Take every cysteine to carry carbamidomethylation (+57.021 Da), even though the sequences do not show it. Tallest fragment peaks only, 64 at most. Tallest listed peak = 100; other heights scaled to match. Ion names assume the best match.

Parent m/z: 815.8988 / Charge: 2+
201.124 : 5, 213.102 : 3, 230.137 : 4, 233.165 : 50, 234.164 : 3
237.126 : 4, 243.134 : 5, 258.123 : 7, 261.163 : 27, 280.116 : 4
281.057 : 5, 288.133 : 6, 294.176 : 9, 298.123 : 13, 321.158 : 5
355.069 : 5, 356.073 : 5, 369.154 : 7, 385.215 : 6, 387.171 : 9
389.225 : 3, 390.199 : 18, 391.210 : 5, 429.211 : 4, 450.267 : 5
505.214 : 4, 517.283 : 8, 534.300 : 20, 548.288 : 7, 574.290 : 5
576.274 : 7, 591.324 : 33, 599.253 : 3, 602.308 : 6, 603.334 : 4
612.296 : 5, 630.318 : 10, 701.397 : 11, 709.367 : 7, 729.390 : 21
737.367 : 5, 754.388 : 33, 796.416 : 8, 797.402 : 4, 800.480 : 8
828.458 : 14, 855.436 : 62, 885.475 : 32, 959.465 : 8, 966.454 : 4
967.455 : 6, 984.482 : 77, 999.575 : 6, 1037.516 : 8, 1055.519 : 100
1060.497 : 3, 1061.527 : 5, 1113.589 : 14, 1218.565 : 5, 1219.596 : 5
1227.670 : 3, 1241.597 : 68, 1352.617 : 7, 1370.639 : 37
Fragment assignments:
534.300 y4
591.324 y5
754.388 y6
855.436 y7
984.482 y8
1055.519 y9
1241.597 y10
1370.639 y11
261.163 b2
390.199 b3
576.274 b4
321.158 y2-NH3
517.283 y4-NH3
574.290 y5-NH3
737.367 y6-NH3
966.454 y8-H2O
967.455 y8-NH3
1037.516 y9-H2O
612.296 y10-H2O++
1352.617 y11-H2O
233.165 a2
548.288 a4
243.134 int LE
258.123 int WA
429.211 int LEW
Possible peptides:
  FLEWAETYGPVYR, almost certain
Modified residues: none
Monoisotopic mass: 1629.7827 Da
Share of listed intensity explained: 68%
Backbone bonds with an ion: 8 of 12
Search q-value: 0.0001
Neutral mass: 1629.783 Da
Stretches of unproven order: F1-L2, P10-R13

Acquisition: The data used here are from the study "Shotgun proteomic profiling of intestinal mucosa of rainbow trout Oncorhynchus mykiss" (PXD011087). Species of origin: Oncorhynchus mykiss. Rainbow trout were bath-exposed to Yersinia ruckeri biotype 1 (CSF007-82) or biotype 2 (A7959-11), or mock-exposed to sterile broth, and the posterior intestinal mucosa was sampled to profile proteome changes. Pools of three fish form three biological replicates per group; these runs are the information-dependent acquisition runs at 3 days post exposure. Proteins were subjected to digestion with trypsin. The instrument used was TripleTOF 5600.